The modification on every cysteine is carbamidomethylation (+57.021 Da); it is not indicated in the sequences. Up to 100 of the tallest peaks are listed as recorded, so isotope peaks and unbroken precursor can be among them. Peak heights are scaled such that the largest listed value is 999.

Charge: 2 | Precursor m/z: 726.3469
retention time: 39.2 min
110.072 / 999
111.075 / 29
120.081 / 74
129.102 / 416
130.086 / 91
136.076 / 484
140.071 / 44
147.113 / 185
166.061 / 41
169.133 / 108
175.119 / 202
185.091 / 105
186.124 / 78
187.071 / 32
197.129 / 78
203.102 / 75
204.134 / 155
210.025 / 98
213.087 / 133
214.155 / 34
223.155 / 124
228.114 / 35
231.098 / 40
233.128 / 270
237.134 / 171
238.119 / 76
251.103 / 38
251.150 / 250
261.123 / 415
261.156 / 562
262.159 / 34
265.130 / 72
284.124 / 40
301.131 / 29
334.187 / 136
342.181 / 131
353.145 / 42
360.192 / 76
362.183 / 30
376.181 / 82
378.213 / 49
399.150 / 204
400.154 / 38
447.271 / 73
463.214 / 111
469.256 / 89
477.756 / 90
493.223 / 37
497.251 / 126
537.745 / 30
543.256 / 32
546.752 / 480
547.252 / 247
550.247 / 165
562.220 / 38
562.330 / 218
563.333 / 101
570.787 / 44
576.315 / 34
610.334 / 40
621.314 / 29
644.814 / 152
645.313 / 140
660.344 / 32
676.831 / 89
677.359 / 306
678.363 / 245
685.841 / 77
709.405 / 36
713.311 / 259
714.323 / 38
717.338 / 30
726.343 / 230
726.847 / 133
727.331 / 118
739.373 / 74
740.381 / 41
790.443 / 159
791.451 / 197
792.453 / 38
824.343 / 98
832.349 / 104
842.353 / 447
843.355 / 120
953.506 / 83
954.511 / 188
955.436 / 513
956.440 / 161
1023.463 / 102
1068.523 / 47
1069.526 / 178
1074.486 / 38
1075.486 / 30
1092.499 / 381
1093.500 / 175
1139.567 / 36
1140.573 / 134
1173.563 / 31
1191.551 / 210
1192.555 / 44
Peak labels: imm. H (110.072), imm. H isotope (111.075), y1-18 (129.102), y1-17 (130.086), imm. Y (136.076), y1 (147.113), internal PV-28 (169.133), y2-18 (186.124), internal PV (197.129), y2 (204.134), internal HL-28 (223.155), a2 (233.128), internal VH (237.134), internal YS (251.103), internal HL (251.150), b2 (261.123), y3 (261.156), y3 isotope (262.159), internal PVH (334.187), b3-18 (342.181), b3 (360.192), y4 (376.181), internal PVHL (447.271), y5 (463.214), a4 (469.256), b4 (497.251), y10-18^2 (537.745), internal HLEY (543.256), y10^2 (546.752), y10^2 isotope (547.252), y6 (550.247), internal PVHLE (576.315), b5 (610.334), y12^2 (644.814), y12^2 isotope (645.313), y7 (713.311), parent-18^2 (717.338), parent^2 (726.343), parent^2 isotope (726.847), b6 (739.373), b6 isotope (740.381), y8-18 (824.343), y8 (842.353), y8 isotope (843.355), y9 (955.436), y9 isotope (956.440), y10-18 (1074.486), y10-18 isotope (1075.486), y10 (1092.499), y10 isotope (1093.500), y11-18 (1173.563)
Likeliest peptide: YPVHLEYSSDGGK
Assignment confidence: 0.99
Mods: none; Formula: C65H94N16O22; Calculated mass: 1450.6729 Da; Matched intensity: 68%

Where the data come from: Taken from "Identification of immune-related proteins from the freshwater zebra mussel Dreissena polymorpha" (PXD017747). Taxonomy: Dreissena polymorpha. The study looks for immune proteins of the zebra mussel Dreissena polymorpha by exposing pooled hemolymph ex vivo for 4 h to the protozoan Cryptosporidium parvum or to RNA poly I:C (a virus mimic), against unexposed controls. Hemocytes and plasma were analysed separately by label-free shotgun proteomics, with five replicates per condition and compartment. Proteins were proteolysed with trypsin. The data come from Q Exactive HF.